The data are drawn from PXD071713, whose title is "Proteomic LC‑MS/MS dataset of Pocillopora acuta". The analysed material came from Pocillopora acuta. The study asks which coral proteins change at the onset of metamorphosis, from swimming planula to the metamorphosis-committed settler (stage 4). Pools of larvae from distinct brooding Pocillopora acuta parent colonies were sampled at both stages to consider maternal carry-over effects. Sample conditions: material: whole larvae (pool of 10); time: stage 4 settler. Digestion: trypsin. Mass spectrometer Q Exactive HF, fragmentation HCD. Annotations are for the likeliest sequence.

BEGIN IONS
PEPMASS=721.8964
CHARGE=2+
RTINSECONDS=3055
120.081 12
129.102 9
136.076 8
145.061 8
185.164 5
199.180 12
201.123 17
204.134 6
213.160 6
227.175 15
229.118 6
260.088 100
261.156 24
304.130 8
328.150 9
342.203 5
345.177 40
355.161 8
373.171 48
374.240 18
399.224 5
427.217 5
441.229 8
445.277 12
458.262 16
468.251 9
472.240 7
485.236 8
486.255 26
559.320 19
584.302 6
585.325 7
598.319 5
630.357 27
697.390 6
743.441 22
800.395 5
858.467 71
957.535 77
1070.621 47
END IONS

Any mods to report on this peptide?
None to report.

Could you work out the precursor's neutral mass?
1441.778 Da, obtained as 2 × (m/z − 1.00728).

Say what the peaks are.
y1-H2O (129.102), b2 (145.061), internal-LV-CO (185.164), internal-IL-CO (199.180), internal-DI-CO (201.123), y2 (204.134), internal-LV (213.160), internal-IL (227.175), internal-DI (229.118), b3 (260.088), y3 (261.156), internal-DIL (342.203), a4 (345.177), b4-H2O (355.161), b4 (373.171), y4 (374.240), internal-GDIL (399.224), y5 (445.277), a5 (458.262), b5 (486.255), y6 (559.320), b6 (585.325), y7 (630.357), y8 (743.441), y9 (858.467), y10 (957.535), y11 (1070.621)

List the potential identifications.
SGDILVDLANALGGK (0.99)

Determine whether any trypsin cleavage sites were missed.
Missed sites: 0.

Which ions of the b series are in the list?
b2, b3, b4, b5 and b6.

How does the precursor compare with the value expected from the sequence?
From the calculated m/z, 721.8961, an error of +0.4 ppm follows.

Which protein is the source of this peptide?
Transgelin (PMEA_00009078, A0AAU9WPK0, Pocillopora meandrina), residues 70 to 84.